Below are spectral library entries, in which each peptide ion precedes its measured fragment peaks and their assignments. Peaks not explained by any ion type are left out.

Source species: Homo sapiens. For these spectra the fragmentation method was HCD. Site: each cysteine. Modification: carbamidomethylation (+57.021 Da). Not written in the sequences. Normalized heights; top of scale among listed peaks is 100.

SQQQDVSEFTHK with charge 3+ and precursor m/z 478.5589
pk 110.07 16 "imm(H)"
pk 120.08 8 "imm(F)"
pk 129.10 17 "y1-H2O"
pk 130.09 10 "y1-NH3"
pk 147.11 15 "y1"
pk 187.11 12 "int(VS)"
pk 199.07 13 "b2-NH3"
pk 216.10 40 "b2"
pk 217.08 5 "int(SE)"
pk 239.11 12 "int(TH)"
pk 257.12 10 "int(QQ)"
pk 266.16 11 "y2-H2O"
pk 266.65 3 "y4²⁺"
pk 284.17 25 "y2"
pk 322.16 7 "y5-H2O²⁺"
pk 344.16 12 "b3"
pk 372.15 17 "int(QQD)"
pk 374.68 19 "y6²⁺"
pk 385.22 18 "y3"
pk 424.22 9 "y7²⁺"
pk 472.21 6 "b4"
pk 514.28 8 "y4-H2O"
pk 532.29 41 "y4"
pk 536.75 12 "y9-H2O²⁺"
pk 537.25 18 "y9-NH3²⁺"
pk 570.21 17 "b5-NH3"
pk 587.24 32 "b5"
pk 600.78 44 "y10-H2O²⁺"
pk 601.28 53 "y10-NH3²⁺"
pk 643.32 8 "y5-H2O"
pk 661.33 30 "y5"
pk 665.31 7 "y11-NH3²⁺"
pk 669.28 5 "b6-NH3"
pk 730.35 16 "y6-H2O"
pk 748.36 100 "y6"
pk 847.43 9 "y7"
pk 962.45 17 "y8"
Estimated probability: 99%

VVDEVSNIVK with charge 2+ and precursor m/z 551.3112
pk 129.10 13 "y1-H2O"
pk 130.09 5 "y1-NH3"
pk 147.11 12 "y1"
pk 171.15 100 "a2"
pk 187.11 4 "int(VS)"
pk 199.14 25 "b2"
pk 202.08 5 "int(SN)"
pk 215.10 4 "int(VD)"
pk 217.08 5 "int(DE-CO)"
pk 228.13 3 "int(NI)"
pk 245.08 12 "int(DE)"
pk 246.18 8 "y2"
pk 301.15 3 "int(VSN)"
pk 314.17 6 "b3"
pk 315.17 8 "int(SNI)"
pk 344.15 12 "int(VDE)"
pk 359.27 4 "y3"
pk 414.23 5 "int(VSNI)"
pk 431.18 2 "int(DEVS)"
pk 443.21 3 "b4"
pk 473.31 4 "y4"
pk 560.34 14 "y5"
pk 659.41 12 "y6"
pk 770.44 2 "y7-H2O"
pk 788.45 9 "y7"
pk 886.46 2 "y8-NH3"
pk 903.48 46 "y8"
pk 1002.54 8 "y9"
Estimated probability: 99%

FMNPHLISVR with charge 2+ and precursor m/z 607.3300
pk 110.07 29 "imm(H)"
pk 120.08 37 "imm(F)"
pk 158.10 3 "y1-NH3"
pk 173.13 3 "int(IS-CO)"
pk 175.12 28 "y1"
pk 201.12 5 "int(IS)"
pk 207.12 4 "int(PH-CO)"
pk 212.10 4 "int(NP)"
pk 223.16 20 "int(HL-CO)"
pk 235.12 35 "int(PH)"
pk 246.09 5 "int(MN)"
pk 251.12 49 "a2"
pk 251.15 17 "int(HL)"
pk 279.12 25 "b2"
pk 344.20 3 "y3-NH3"
pk 348.20 4 "int(PHL)"
pk 361.22 16 "y3"
pk 362.73 42 "y6²⁺"
pk 393.16 5 "b3"
pk 411.26 19 "y7²⁺"
pk 474.31 40 "y4"
pk 587.39 83 "y5"
pk 627.27 4 "b5"
pk 724.45 26 "y6"
pk 821.50 100 "y7"
pk 918.52 5 "y8-NH3"
pk 935.55 31 "y8"
Estimated probability: 99%